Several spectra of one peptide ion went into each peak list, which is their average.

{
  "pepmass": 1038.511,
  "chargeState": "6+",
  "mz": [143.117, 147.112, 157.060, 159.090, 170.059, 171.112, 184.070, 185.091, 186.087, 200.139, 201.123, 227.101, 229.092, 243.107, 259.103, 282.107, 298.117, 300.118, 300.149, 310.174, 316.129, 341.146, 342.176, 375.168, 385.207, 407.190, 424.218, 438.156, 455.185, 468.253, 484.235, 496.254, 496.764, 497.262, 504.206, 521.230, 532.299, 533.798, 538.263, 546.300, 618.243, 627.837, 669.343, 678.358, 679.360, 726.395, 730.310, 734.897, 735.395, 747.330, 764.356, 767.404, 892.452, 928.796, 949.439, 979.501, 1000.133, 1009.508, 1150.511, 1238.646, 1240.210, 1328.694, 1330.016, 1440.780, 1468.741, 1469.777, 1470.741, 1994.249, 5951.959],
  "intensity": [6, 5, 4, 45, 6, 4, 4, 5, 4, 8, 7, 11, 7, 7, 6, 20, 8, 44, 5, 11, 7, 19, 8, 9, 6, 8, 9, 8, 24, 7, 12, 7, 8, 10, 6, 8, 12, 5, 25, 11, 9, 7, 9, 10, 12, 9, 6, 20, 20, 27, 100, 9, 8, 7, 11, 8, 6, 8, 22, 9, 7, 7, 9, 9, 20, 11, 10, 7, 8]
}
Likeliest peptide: AKGQPREPQVYTLPPSREEM[+15.9949]TKNQVSLTC[+57.0215]LVKGFYPSDIAVEWESNGQPENNYK, low; else AKGQPREPQVYTLPPSREEMTKNQVSLTC[+57.0215]LVKGFYPSDIAVEW[+15.9949]ESNGQPENNYK, very low; else AKGQPREPQVYTLP[+15.9949]PSREEMTKNQVSLTC[+57.0215]LVKGFYPSDIAVEWESNGQPENNYK, very low; else AKGQPREPQVYTLPP[+15.9949]SREEMTKNQVSLTC[+57.0215]LVKGFYPSDIAVEWESNGQPENNYK, very low
The site of the modification is ambiguous.
Annotation, taking the likeliest candidate: 764.356: y6, 159.090: Imm-W, 300.118: int. PSD, 747.330: y6-NH3, 538.263: y4, 455.185: int. PENN, 1150.511: y10, 735.395: b13^2+ M+1, 282.107: int. PSD-H2O, 734.897: b13^2+, 341.146: int. PEN, 484.235: int. PSDIA, 310.174: y2, 546.300: b10^2+, 227.101: int. EP, 949.439: y8, 678.358: b12^2+, 375.168: int. LTC[+57.0215], 767.404: b7, 669.343: b12-H2O^2+, 726.395: b13-NH3^2+, 424.218: y3, 618.243: int. PENNY, 200.139: b2, 298.117: int. EW-H2O, 1009.508: b18-NH3^2+, 521.230: y4-NH3, 407.190: y3-NH3, 496.764: b9^2+, 342.176: int. NQV, 496.254: int. KGFY, 201.123: int. SL, 229.092: int. NN, 316.129: int. EW, 243.107: int. NQ, 627.837: b11^2+, 143.117: int. AV-CO, 259.103: int. SNG, 147.112: y1, 300.149: int. DIA, 185.091: int. PS, 171.112: int. AV, 186.087: int. GQ

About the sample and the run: Fragmentation mode: HCD.